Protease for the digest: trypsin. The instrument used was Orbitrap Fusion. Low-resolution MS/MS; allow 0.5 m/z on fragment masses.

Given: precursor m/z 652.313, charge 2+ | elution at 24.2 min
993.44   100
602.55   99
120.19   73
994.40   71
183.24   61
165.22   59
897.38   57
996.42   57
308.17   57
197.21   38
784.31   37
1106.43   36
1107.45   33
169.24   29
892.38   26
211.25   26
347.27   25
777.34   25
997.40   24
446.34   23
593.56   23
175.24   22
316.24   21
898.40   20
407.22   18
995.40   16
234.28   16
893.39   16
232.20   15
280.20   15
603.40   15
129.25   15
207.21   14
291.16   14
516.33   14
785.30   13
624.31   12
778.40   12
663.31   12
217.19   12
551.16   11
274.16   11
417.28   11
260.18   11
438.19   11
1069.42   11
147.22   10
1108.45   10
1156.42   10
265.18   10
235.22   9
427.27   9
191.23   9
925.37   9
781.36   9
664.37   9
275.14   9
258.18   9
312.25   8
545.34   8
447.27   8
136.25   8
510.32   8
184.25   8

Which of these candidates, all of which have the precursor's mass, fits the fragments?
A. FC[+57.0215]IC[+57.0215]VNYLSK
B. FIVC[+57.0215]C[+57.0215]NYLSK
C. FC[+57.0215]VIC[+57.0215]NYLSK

C, FC[+57.0215]VIC[+57.0215]NYLSK. b and y ion matches: 9 for A, 8 for B and 12 for C.

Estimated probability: 0.99
Peak labels:
| m/z | ion |
|---|---|
| 147.22 | y1 |
| 234.28 | y2 |
| 347.27 | y3 |
| 510.32 | y4 |
| 624.31 | y5 |
| 784.31 | y6 |
| 897.38 | y7 |
| 996.42 | y8 |
| 1156.42 | y9 |
| 308.17 | b2 |
| 407.22 | b3 |
| 217.19 | y2-NH3 |
| 777.34 | b6-NH3 |
| 280.20 | a2 |
| 136.25 | imm(Y) |
| 778.40 | b6-NH3 iso1 |
| 785.30 | y6 iso1 |
| 898.40 | y7 iso1 |
| 997.40 | y8 iso1 |